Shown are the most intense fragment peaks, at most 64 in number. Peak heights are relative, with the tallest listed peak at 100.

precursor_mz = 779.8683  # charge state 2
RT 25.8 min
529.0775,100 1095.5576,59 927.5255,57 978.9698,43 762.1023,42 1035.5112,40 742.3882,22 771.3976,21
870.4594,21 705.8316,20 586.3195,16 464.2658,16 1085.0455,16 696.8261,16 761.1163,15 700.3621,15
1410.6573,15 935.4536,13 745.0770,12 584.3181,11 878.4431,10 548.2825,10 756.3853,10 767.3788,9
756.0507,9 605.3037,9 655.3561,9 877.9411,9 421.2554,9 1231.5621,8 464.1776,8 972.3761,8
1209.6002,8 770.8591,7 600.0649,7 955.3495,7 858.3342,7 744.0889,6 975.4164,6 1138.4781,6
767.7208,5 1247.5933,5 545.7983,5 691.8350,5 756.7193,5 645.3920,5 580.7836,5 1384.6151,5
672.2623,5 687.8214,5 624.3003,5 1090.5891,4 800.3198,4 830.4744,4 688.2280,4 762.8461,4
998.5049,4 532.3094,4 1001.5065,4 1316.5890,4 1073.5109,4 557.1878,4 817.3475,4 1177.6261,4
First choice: YGENPQQSAYFVR
Confidence: very strong
Formula: C70H99N19O22; Calculated mass: 1557.7212 Da; Error: +0.5 ppm; Explained intensity: 22%; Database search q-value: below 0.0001; Organism: Staphylococcus aureus
Annotated peaks: y3 (421.26), y4 (584.32), y5 (655.36), y6 (742.39), y8 (998.50), y9 (1095.56), y9^2+ (548.28), y10 (1209.60), y10^2+ (605.30), b4 (464.18), b7 (817.35), b9 (975.42), b10 (1138.48), b12 (1384.62), b6-NH3 (672.26), b7-NH3 (800.32), precursor-H2O^2+ (770.86)

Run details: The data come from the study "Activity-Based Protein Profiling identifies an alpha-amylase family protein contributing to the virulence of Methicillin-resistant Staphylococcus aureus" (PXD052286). Species: Staphylococcus aureus. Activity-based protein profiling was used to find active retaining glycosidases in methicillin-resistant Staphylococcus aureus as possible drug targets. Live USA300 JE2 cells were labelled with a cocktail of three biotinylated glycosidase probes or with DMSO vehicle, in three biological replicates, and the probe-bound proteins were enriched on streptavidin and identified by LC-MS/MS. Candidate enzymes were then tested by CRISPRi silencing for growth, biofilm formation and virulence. Sample details: strain: USA300 JE2; material: cells; medium: tryptic soy agar with 100 mM MgCl2; time: 24 h growth; extract: streptavidin enrichment of probe-labelled proteins. The protease here was trypsin. Run on LTQ Orbitrap, fragmented with CID.